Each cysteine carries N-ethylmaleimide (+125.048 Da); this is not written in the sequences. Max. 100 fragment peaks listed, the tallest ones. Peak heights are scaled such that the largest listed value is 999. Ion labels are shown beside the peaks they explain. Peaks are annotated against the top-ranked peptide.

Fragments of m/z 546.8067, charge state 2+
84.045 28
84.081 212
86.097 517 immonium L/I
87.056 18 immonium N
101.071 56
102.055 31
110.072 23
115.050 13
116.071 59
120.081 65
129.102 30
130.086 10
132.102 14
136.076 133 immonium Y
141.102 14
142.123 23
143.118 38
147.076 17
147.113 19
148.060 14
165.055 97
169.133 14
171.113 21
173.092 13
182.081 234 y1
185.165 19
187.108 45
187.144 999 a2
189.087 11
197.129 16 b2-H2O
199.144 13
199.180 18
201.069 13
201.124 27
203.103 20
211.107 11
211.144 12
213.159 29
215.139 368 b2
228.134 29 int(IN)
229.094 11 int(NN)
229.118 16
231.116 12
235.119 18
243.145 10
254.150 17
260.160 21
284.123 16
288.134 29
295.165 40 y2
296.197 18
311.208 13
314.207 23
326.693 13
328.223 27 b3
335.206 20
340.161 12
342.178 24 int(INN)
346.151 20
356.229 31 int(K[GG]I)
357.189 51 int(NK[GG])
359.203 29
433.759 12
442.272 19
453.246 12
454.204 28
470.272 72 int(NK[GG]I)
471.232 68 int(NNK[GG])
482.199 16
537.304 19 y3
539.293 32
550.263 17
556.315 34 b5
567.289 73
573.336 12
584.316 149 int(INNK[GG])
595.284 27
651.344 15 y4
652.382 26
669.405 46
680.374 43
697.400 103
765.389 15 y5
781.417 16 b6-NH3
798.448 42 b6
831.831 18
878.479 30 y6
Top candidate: TIINNK[GG]IY, 99%
PTMs: a diglycine remnant of ubiquitin on K6 | Elemental formula: C49H81N13O15 | Calculated mass: 1091.5975 Da | Error: +1.2 ppm | Share of listed intensity explained: 62% | From protein: Large ribosomal subunit protein uL3 (rpl-3, P50880) | Position in protein: 278-285 | Neutral mass: 1091.599 Da | Specificity: one end was not made by the enzyme | Order taken from the database: T1-I2

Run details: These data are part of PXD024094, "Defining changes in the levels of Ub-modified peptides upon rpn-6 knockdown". Taxonomy: Caenorhabditis elegans. Sample conditions: material: whole worms; genotype: wild type; time: day 5 of adulthood; extract: diGly (K-ε-GG) peptide enrichment; treatment: vector RNAi (control). enzyme=trypsin. Which instrument and fragmentation? Q Exactive HF and HCD.